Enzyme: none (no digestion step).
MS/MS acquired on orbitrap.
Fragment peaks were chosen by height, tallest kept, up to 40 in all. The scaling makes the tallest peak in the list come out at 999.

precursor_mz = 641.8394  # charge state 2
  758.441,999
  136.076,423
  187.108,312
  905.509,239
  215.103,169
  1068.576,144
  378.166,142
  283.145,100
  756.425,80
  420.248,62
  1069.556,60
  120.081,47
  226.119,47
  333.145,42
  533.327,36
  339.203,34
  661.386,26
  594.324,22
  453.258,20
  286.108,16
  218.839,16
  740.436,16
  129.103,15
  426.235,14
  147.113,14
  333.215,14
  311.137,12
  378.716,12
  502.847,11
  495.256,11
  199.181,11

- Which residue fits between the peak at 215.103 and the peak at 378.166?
  Taking the difference yields 163.063, in agreement with tyrosine (Y), residue mass 163.063.

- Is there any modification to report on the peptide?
  No, none to report.

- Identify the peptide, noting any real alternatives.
  DVYFPQISSVK (secure, 99%)

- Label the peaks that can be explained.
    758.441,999 y7
  136.076,423 imm(Y)
  187.108,312 a2
  905.509,239 y8
  215.103,169 b2
  1068.576,144 y9
  378.166,142 b3
  283.145,100 YF-CO internal
  756.425,80 unknown
  420.248,62 y4
  1069.556,60 unknown
  120.081,47 imm(F)
  226.119,47 PQ internal
  333.145,42 unknown
  533.327,36 y5
  339.203,34 PQI internal
  661.386,26 y6
  594.324,22 unknown
  453.258,20 y8++
  286.108,16 unknown
  218.839,16 unknown
  740.436,16 y7-H2O
  129.103,15 y1-H2O
  426.235,14 PQIS internal
  147.113,14 y1
  333.215,14 y3
  311.137,12 YF internal
  378.716,12 unknown
  502.847,11 unknown
  495.256,11 unknown
  199.181,11 unknown

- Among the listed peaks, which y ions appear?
  y1, y3, y4, y5, y6, y7, y8 and y9.

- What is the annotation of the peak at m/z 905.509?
  m/z: 905.509 | Ion: y8 | Description: the last 8 residues (FPQISSVK), charge 1+